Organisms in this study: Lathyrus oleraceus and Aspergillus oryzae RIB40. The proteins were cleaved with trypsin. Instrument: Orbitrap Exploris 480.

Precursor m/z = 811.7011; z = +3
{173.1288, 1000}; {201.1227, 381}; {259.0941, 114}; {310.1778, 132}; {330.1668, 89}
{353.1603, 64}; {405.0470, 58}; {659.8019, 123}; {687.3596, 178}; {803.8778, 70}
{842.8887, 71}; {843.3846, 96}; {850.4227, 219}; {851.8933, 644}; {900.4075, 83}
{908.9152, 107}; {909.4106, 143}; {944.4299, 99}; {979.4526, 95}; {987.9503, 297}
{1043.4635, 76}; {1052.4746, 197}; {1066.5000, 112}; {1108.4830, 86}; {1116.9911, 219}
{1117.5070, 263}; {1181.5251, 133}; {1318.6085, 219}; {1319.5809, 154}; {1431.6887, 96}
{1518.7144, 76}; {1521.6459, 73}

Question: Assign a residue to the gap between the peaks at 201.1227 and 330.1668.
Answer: Measured gap 129.0441 versus residue mass 129.0426: a match to glutamate (E).

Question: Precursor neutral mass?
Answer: Taking the proton mass 1.00728 off the m/z and then multiplying by 3 gives 2432.081 Da.

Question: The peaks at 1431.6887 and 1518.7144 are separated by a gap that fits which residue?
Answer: The two peaks differ by 87.0257; this matches serine (S), residue mass 87.0320.

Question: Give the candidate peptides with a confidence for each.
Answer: SLEESANPSSLHDTDYPTWQR (high, 99%)

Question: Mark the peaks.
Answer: 687.36 (y5), 850.42 (y6), 1066.50 (y8), 1181.53 (y9), 659.80 (y10^2+), 1431.69 (y11), 1518.71 (y12), 851.89 (y14^2+), 908.92 (y15^2+), 944.43 (y16^2+), 987.95 (y17^2+), 1052.47 (y18^2+), 1116.99 (y19^2+), 201.12 (b2), 330.17 (b3), 842.89 (y14-18^2+), 843.38 (y14-17^2+), 900.41 (y15-17^2+), 979.45 (y17-17^2+), 1043.46 (y18-18^2+), 1108.48 (y19-17^2+), 173.13 (a2), 259.09 (internal-EE), 909.41 (y15^2+ iso1)

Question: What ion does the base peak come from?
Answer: It is a2 at m/z 173.1288: the first 2 residues (SL), charge 1+, minus CO.

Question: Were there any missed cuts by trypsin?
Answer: Zero missed sites.